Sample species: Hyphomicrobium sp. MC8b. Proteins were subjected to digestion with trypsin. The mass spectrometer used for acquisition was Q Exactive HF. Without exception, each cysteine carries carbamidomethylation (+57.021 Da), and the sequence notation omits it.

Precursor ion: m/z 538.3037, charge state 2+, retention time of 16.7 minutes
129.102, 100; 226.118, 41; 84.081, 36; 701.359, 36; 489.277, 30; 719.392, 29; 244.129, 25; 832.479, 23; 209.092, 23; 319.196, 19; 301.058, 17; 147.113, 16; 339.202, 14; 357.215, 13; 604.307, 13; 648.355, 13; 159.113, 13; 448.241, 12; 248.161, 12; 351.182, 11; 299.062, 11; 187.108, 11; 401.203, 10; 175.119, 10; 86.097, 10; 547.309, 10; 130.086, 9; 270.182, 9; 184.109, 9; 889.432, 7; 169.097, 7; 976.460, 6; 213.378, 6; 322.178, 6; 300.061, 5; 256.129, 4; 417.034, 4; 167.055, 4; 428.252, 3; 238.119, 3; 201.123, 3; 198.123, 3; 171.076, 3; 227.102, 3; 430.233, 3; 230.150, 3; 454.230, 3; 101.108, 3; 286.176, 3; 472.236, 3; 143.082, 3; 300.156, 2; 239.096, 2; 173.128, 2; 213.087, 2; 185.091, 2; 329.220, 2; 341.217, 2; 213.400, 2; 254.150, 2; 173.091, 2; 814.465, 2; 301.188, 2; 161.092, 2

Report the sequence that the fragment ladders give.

The uncharged mass of the precursor at m/z 538.3037 (2+) is 1074.593 Da.

y series (read from the C-terminus; start 19.018, water plus a proton):
y1 147.113: +128.095 = K
y2 248.161: +101.048 = T
y3 319.196: +71.035 = A
y4 448.241: +129.045 = E
y5 547.309: +99.068 = V
y6 648.355: +101.046 = T
y7 719.392: +71.037 = A
y8 832.479: +113.087 = L/I
Step from the final y ion to the whole peptide (MH+): 243.12 = maybe D + K, or R + S; order not shown

From a start of one proton (1.007), the b ions read from the N-terminal end:
b2 244.129: +243.122 = maybe D + K, or R + S; order not shown
b3 357.215: +113.086 = L/I
b4 428.252: +71.037 = A

Combined: <gap 243.122>LATVEATK. These steps give only the mass of each gap. Each L may be isoleucine.

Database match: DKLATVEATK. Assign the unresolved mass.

- DK: calculated 243.122, observed 243.122
Peptide mass: 1074.592 Da (calculated).

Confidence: confident, 99%
What each peak is: 84.081 (immonium K-NH3) | 86.097 (immonium L/I) | 101.108 (immonium K) | 129.102 (y1-H2O+) | 130.086 (y1-NH3+) | 147.113 (y1+) | 226.118 (b2-H2O+) | 227.102 (b2-NH3+) | 230.150 (y2-H2O+) | 244.129 (b2+) | 248.161 (y2+) | 286.176 (int(LAT)) | 300.156 (int(VEA)) | 301.188 (y3-H2O+) | 319.196 (y3+) | 329.220 (a3+) | 339.202 (b3-H2O+) | 357.215 (b3+) | 401.203 (int(ATVE)) | 428.252 (b4+) | 430.233 (y4-H2O+) | 448.241 (y4+) | 547.309 (y5+) | 648.355 (y6+) | 719.392 (y7+) | 814.465 (y8-H2O+) | 832.479 (y8+)